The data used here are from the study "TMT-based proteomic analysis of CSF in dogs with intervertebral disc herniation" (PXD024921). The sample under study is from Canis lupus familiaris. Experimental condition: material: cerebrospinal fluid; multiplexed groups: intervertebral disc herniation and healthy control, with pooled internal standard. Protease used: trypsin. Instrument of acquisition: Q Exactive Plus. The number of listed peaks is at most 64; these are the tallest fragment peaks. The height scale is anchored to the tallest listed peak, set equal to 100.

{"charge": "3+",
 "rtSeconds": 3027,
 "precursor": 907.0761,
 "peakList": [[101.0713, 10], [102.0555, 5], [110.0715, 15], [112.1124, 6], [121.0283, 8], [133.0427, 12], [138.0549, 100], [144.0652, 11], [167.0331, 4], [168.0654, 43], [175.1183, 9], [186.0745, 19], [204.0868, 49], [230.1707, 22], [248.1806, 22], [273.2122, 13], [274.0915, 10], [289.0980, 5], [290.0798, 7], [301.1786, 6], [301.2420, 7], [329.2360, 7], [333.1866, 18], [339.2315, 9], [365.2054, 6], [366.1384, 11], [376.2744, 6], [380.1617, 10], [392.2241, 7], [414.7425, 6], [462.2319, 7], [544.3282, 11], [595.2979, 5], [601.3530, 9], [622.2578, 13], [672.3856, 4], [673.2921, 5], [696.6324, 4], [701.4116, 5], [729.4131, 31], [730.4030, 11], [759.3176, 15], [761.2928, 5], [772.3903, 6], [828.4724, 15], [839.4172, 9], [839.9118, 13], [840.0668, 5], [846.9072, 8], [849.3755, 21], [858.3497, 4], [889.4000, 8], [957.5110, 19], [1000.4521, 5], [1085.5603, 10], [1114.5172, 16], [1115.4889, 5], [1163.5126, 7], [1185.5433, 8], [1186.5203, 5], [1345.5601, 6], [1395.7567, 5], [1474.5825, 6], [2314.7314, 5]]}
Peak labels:
175.12: y_1 +R
333.19: y_3 +GT
462.23: y_4 +E
622.26: y_5 +C[Carbamidomethyl]
759.32: y_6 +H
380.16: y_6(2+)
1000.45: y_8 +QI
1114.52: y_10 +GG
1185.54: y_11 +A
1345.56: y_12 +C[Carbamidomethyl]
673.29: y_12(2+)
329.24: b_1 +[TMT6plex]-V
544.33: b_3 +SQ
601.35: b_4 +G
729.41: b_5 +Q
828.47: b_6 +V
957.51: b_7 +E
1085.56: b_8 +Q
301.24: a_1
701.41: a_5
289.10: int(C[Carbamidomethyl]AG)
101.07: imm. Q
102.06: imm. E
110.07: imm. H
133.04: imm. C(cam)
230.17: whole tag
Sequence: [TMT6plex]-VSQGQVEQC[Carbamidomethyl]EC[Carbamidomethyl]AGGQIHC[Carbamidomethyl]EGTR
Posterior probability: 99%
Could also be: none close
PTMs: a TMT 6/10/11-plex tag on the N-terminus, carbamidomethylation on C9, carbamidomethylation on C11 and carbamidomethylation on C18; Molecular formula: C104[13C]4H176N35[15N]O40S3; Calculated monoisotopic mass: 2718.2111 Da; Error: -1.7 ppm; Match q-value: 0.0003; Protein: Serine protease HGFAC (HGFAC, A0A8C0M364); Species: Canis lupus; Measured neutral mass: 2718.206 Da